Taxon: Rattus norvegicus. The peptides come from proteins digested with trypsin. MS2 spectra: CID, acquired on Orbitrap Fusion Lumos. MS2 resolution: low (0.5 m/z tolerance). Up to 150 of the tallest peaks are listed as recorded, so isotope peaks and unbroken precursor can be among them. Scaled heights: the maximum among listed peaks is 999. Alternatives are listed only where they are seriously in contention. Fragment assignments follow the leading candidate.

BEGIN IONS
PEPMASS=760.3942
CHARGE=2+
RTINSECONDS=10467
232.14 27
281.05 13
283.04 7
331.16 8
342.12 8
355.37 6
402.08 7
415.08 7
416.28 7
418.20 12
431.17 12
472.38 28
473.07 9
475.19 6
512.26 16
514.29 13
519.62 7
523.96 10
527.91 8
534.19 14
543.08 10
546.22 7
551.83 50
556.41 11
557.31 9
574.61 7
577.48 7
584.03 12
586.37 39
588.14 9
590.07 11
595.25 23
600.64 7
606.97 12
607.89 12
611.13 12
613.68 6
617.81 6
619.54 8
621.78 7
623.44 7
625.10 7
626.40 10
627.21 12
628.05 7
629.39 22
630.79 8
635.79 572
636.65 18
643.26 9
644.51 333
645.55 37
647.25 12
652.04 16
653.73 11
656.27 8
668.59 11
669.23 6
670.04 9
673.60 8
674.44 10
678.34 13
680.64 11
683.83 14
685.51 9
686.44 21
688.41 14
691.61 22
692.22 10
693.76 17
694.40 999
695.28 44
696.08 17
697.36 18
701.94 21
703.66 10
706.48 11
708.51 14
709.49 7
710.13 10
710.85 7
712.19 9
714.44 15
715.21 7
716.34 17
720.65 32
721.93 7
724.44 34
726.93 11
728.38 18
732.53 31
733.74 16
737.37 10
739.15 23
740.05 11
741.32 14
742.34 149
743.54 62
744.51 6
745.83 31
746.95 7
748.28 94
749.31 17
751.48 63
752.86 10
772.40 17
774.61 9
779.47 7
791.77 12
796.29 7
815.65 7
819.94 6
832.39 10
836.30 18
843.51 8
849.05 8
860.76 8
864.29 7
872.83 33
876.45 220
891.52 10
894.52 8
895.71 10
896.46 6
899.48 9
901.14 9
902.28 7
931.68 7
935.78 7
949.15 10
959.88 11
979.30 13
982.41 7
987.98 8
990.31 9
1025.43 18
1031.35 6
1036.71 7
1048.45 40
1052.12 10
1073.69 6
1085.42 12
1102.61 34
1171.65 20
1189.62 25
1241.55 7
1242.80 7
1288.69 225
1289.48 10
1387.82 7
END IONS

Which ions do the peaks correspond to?
644.51,y6+
1288.69,b9+
876.45,b5+
748.28,b4+
751.48,prec-H2O++
1048.45,y9+
645.55,y6+ iso1
1102.61,b7+
472.38,b2+
232.14,y2+
1189.62,b8+
749.31,b4+ iso1

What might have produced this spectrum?
[TMT6plex]-EIFEQPESVVN
Chance of being right: 99%

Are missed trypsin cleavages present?
The peptide contains none.

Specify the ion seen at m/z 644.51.
Ion: y6+. m/z: 644.51. Corresponds to the last 6 residues (PESVVN), charge 1+.

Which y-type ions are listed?
y2, y6 and y9.